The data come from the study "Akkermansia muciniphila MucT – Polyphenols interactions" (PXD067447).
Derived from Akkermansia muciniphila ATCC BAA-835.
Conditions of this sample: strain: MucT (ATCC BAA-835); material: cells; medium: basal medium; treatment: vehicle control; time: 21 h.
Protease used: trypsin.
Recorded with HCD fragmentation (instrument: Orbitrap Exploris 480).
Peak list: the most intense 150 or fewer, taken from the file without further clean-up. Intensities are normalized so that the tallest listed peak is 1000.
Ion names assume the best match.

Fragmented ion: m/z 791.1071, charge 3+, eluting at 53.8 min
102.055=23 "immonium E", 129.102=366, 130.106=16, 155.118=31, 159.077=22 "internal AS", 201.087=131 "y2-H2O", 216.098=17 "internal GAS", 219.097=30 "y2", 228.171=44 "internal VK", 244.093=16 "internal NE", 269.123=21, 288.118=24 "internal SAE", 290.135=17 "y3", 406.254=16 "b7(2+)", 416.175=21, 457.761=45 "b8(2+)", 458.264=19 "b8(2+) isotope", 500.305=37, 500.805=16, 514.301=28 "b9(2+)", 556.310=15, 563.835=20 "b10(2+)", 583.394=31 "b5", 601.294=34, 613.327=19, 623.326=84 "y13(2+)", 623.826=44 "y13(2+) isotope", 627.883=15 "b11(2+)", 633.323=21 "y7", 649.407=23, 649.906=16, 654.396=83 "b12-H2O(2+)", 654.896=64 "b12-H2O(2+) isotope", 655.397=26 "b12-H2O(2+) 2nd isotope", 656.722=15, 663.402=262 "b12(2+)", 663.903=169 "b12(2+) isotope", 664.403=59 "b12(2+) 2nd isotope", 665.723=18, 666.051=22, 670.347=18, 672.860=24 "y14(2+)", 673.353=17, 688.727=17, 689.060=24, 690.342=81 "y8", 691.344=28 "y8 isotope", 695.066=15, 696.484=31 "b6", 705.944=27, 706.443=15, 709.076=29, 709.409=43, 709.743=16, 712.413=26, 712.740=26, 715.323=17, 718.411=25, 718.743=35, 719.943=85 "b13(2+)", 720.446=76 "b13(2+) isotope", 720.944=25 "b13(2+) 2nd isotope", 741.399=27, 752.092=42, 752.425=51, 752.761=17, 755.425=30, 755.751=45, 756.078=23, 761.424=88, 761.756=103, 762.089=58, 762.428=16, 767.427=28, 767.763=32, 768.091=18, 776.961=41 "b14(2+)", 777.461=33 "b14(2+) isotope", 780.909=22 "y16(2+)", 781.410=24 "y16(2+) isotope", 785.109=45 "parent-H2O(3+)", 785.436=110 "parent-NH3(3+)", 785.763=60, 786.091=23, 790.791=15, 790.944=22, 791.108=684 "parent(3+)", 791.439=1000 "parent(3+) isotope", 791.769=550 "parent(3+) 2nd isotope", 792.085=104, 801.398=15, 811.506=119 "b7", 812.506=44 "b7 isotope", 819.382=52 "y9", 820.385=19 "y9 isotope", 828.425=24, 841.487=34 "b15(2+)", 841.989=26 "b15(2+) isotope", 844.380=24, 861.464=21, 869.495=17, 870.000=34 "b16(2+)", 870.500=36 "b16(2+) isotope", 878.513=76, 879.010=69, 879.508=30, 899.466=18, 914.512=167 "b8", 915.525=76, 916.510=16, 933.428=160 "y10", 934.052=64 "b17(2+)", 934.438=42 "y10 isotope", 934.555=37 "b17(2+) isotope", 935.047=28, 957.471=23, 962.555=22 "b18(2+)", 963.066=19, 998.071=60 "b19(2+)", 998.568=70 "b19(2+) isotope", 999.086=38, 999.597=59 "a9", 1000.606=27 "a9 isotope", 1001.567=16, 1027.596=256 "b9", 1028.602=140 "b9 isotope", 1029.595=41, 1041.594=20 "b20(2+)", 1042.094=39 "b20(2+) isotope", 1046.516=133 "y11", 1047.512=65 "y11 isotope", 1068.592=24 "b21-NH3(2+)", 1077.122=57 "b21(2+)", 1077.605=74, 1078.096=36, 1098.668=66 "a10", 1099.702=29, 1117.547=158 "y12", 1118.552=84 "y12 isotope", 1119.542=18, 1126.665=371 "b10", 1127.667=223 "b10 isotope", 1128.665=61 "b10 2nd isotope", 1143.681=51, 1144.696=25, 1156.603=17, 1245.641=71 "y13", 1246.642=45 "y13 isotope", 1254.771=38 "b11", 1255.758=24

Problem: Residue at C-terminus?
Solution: A, alanine.

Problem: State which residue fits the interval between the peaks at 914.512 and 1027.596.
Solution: The peaks are 113.084 apart, matching leucine or isoleucine (L/I) with residue mass 113.084.

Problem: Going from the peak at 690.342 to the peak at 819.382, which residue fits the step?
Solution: Gap of 129.040 observed, consistent with residue mass 129.043 for glutamate (E).

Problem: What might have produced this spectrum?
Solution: SIRLILDCIVKAINEGKGASAEA
Confidence: confident

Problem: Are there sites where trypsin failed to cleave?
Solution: Total missed: 3 (after R3, K11 and K17).